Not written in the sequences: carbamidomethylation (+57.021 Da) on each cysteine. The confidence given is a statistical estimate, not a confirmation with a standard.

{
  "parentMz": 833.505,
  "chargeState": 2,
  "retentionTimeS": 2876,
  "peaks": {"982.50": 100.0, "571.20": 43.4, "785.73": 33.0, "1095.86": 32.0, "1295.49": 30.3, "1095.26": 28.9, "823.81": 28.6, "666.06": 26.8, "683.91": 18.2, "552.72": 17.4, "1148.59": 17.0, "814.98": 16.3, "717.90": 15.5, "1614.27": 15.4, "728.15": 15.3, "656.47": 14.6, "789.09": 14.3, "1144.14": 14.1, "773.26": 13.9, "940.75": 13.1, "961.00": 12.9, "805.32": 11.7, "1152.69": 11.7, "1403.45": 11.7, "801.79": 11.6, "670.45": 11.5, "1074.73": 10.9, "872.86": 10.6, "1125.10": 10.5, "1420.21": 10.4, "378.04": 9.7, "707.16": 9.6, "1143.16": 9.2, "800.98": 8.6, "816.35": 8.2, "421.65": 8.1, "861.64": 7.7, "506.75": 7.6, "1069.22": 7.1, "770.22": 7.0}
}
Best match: EAGITVIPVVASVALAR 0.60
Measured neutral mass: 1664.995 Da
Fragment assignments: 571.20 = b6; 666.06 = b7-H2O; 982.50 = y10; 1095.86 = y11; 1295.49 = y13

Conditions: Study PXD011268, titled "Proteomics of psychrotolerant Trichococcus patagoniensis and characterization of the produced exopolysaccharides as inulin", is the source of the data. The sample material stems from Trichococcus patagoniensis. The sample: strain: DSM 18806T; material: cells; treatment: growth at 0 °C; extract: French press lysate, in-gel tryptic digest; fraction: gel slice c. Proteolysis was carried out with trypsin. For these measurements the instrument was LTQ Orbitrap and fragmentation was done by CID. Fragment masses are of low resolution, good to about 0.5 m/z.